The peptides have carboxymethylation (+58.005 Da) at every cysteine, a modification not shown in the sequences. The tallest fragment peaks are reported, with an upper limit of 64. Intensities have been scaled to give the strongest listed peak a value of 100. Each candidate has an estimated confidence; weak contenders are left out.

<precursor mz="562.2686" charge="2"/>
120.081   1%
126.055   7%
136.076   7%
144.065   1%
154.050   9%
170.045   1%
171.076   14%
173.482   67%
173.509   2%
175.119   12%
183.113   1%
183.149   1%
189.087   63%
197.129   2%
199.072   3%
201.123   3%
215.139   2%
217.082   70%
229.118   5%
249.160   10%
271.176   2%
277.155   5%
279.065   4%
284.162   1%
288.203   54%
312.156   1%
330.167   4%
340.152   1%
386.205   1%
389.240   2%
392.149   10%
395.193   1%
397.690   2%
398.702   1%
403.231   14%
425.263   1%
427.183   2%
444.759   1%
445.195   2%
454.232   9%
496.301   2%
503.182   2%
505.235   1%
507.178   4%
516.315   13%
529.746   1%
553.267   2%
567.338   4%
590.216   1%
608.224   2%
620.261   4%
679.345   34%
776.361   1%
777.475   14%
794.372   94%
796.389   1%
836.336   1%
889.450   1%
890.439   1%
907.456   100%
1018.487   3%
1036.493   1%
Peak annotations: 175.119 is y(1), 288.203 is y(2), 403.231 is y(3), 516.315 is y(4), 679.345 is y(5), 794.372 is y(6), 397.690 is y(6)++, 907.456 is y(7), 454.232 is y(7)++, 1036.493 is y(8), 217.082 is b(2), 330.167 is b(3), 445.195 is b(4), 608.224 is b(5), 836.336 is b(7), 271.176 is y(2)-NH3, 386.205 is y(3)-NH3, 776.361 is y(6)-H2O, 889.450 is y(7)-H2O, 1018.487 is y(8)-H2O, 199.072 is b(2)-H2O, 312.156 is b(3)-H2O, 427.183 is b(4)-H2O, 590.216 is b(5)-H2O, 189.087 is a(2), 553.267 is p-H2O++, 201.123 is internal LD-CO, 229.118 is internal LD, 279.065 is internal DM[+31.9898], 392.149 is internal LDM[+31.9898], 505.235 is internal LDM[+31.9898]L, 507.178 is internal DM[+31.9898]LD
Best candidate: SELDM[+31.9898]LDIR
Reliability: 0.90
PTMs: dioxidation on M5; Theoretical neutral mass: 1122.5227 Da; Share of listed intensity explained: 75%; Cleavages seen: 8 of 8; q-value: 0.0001; Measured neutral mass: 1122.523 Da; Order not fixed by the main ion series: none

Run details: Taxon: Sus scrofa. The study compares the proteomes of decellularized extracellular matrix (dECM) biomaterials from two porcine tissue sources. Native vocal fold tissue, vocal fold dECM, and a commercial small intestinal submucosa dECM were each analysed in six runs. Sample details: material: small intestinal submucosa; treatment: decellularized (commercial). The digest was prepared with trypsin. The spectra were recorded on Orbitrap Fusion.